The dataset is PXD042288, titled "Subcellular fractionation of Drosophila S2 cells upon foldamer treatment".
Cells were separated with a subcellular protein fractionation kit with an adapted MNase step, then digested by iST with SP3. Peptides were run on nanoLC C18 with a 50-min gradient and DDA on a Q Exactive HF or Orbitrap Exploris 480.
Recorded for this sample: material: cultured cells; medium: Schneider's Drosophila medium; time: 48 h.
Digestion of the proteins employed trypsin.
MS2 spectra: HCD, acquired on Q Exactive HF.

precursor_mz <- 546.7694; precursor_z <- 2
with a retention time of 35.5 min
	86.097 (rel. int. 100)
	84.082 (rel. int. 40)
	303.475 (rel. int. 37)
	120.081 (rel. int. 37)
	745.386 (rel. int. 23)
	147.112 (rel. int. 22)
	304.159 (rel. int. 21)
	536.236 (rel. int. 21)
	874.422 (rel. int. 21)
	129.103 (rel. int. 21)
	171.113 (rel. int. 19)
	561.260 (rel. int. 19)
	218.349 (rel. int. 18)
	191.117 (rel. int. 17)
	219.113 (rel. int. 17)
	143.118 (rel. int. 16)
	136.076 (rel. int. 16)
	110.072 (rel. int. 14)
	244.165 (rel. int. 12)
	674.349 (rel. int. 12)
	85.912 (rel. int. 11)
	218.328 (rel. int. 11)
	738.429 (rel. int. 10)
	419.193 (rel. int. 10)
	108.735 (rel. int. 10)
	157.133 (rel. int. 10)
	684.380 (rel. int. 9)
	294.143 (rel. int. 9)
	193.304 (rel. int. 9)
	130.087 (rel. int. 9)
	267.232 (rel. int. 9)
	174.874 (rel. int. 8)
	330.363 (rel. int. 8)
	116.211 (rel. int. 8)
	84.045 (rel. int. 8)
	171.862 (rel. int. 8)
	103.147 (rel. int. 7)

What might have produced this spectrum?
1) FAEALAADER [very high]

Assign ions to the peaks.
86.10: immonium L/I; 120.08: immonium F; 745.39: y(7); 304.16: y(2); 874.42: y(8); 561.26: y(5); 191.12: a(2); 219.11: b(2); 674.35: b(7); 419.19: b(4); 84.05: immonium E-H2O